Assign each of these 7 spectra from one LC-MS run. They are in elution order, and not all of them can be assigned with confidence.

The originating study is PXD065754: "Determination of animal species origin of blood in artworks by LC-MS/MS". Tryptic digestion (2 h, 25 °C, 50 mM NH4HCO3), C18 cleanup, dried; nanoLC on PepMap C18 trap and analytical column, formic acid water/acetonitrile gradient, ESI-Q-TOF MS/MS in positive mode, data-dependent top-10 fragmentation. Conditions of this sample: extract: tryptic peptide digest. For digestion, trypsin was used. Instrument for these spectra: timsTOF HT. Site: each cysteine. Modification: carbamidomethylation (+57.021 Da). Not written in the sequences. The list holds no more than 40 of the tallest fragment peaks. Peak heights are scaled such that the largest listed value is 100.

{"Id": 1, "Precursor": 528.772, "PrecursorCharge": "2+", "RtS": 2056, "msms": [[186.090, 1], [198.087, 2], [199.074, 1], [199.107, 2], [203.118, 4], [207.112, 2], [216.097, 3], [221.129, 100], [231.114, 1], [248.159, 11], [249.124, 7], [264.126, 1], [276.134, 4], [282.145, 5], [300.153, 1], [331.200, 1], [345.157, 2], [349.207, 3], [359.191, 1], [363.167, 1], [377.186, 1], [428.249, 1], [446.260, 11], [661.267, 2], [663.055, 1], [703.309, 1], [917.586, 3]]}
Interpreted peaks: y2 +TK (248.159) | y3 +T (349.207) | y4 +P (446.260) | b2 +TF (249.124) | b3 +Q (377.186) | y3-H2O (331.200) | y4-H2O (428.249) | b2-H2O (231.114) | a2 (221.129) | int. QS-H2O (198.087) | int. PT (199.107) | int. QS (216.097) | int. FQ (276.134) | int. PTT-H2O (282.145) | int. PTT (300.153) | int. FQS-H2O (345.157) | int. FQS (363.167)
Rank 1: TFQSFPTTK
Posterior probability: 0.99

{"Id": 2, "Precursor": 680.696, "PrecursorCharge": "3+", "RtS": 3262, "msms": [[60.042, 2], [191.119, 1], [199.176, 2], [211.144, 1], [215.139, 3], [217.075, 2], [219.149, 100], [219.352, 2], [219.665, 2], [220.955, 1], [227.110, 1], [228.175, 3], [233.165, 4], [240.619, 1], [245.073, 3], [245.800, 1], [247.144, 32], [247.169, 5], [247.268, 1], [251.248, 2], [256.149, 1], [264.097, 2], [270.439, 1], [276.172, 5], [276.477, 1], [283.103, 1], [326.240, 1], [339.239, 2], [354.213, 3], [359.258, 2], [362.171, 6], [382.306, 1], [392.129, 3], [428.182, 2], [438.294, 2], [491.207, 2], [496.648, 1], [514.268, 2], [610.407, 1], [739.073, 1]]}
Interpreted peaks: no assignments
Rank 1: not identified

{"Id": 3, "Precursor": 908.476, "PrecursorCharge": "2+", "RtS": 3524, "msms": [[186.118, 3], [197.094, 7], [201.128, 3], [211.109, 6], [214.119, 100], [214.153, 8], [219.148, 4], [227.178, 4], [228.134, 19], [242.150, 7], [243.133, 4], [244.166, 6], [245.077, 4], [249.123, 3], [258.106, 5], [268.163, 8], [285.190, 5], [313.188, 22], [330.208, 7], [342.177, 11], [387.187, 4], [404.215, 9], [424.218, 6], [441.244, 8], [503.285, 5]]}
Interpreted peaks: y3 +QEK (404.215) | y4 +V (503.285) | b2 +VN (214.119) | b3 +V (313.188) | b4 +Q (441.244) | y3-NH3 (387.187) | b2-NH3 (197.094) | b4-NH3 (424.218) | a3 (285.190) | int. VQ (228.134) | int. QL (242.150) | int. DE (245.077) | int. NVQ (342.177)
Rank 1: VNVQLDESPAFLVQEK
Posterior probability: 0.90

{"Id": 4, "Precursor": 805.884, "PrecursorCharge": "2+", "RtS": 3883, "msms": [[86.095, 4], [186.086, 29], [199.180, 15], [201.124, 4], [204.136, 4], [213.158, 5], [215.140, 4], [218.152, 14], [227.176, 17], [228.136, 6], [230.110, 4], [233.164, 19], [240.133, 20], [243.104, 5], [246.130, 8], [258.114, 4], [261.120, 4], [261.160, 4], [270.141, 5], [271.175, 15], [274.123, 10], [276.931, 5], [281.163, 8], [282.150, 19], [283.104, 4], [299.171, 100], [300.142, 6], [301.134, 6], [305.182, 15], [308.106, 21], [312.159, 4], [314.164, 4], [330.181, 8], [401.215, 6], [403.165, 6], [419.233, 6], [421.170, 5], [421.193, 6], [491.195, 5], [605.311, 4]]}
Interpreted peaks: y2 +AK (218.152) | y3 +S (305.182) | y4 +N (419.233) | y5 +W (605.311) | b2 +NA (186.086) | b3 +L (299.171) | y2-NH3 (201.124) | y4-H2O (401.215) | b3-H2O (281.163) | b3-NH3 (282.150) | a3 (271.175) | int. LF-CO (233.164) | int. CL-CO (246.130) | int. LF (261.160) | int. CL (274.123) | int. WN (301.134) | int. FC (308.106) | int. CLE (403.165) | int. LFC (421.193) | immonium L/I (86.095)
Rank 1: NALFCLESAWNSAK
Posterior probability: 0.90

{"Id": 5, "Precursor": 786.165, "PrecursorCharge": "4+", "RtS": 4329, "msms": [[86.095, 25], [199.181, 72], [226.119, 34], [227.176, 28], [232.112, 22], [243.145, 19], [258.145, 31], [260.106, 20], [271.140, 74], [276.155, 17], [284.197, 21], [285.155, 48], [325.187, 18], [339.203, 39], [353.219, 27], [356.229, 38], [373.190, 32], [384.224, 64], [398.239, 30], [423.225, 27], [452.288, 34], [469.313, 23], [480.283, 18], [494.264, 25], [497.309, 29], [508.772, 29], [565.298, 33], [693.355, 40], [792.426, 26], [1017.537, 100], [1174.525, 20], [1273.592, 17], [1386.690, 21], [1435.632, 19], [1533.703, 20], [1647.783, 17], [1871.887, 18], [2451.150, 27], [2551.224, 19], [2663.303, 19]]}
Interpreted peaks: no assignments
Rank 1: not identified

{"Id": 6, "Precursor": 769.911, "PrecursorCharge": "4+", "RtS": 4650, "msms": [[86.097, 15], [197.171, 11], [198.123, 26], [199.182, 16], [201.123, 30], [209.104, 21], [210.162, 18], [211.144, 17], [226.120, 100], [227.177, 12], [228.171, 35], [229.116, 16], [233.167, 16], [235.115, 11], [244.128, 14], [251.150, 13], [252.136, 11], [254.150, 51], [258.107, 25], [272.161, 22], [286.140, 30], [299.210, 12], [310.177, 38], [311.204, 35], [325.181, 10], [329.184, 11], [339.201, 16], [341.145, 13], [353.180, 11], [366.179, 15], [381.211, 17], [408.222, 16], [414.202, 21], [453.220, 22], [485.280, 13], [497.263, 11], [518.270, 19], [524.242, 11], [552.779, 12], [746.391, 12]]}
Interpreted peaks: y2 +YK (310.177) | y3 +A (381.211) | y4 +H (518.270) | y6 +DL (746.391) | y10++ (552.779) | b2 +KV (228.171) | b3 +A (299.210) | b5 +DA (485.280) | b2-H2O (210.162) | b2-NH3 (211.144) | int. PGA (226.120) | int. TAV-H2O (254.150) | int. ADA (258.107) | int. TAV (272.161) | int. VAD (286.140) | int. GALS (329.184) | int. LPGA (339.201) | int. HLD (366.179) | immonium L/I (86.097)
Rank 1: KVADALTTAVAHLDDLPGALSALSDLHAYK
Posterior probability: 0.90

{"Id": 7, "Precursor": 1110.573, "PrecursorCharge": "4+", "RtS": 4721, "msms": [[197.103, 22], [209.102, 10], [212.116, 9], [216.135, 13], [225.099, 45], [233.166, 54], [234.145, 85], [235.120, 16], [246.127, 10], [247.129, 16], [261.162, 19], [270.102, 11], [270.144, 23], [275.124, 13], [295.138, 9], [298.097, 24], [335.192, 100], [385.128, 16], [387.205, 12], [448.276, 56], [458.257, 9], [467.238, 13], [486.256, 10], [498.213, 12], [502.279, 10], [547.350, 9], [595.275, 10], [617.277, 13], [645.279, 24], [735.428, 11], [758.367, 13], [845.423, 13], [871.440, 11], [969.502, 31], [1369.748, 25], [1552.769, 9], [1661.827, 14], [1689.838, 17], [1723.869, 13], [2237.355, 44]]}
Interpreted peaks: y2 +SK (234.145) | y3 +T (335.192) | y4 +L (448.276) | y5 +V (547.350) | y7 +ST (735.428) | y18++ (969.502) | b2 +FL (261.162) | b5 +SHC (645.279) | b6 +L (758.367) | b7 +L (871.440) | b13 (1552.769) | b14 +H (1689.838) | b14++ (845.423) | y2-H2O (216.135) | b4-H2O (467.238) | a2 (233.166) | int. SH-CO (197.103) | int. HA (209.102) | int. SH (225.099) | int. HP (235.120) | int. HH-CO (247.129) | int. HC-CO (270.102) | int. TPA (270.144) | int. HH (275.124) | int. HC (298.097) | int. SHC (385.128) | int. CLL (387.205) | int. LSHC (498.213)
Rank 1: FLSHCLLVTLACHHPAEFTPAVHASLDKFFSAVSTVLTSK
Posterior probability: 0.90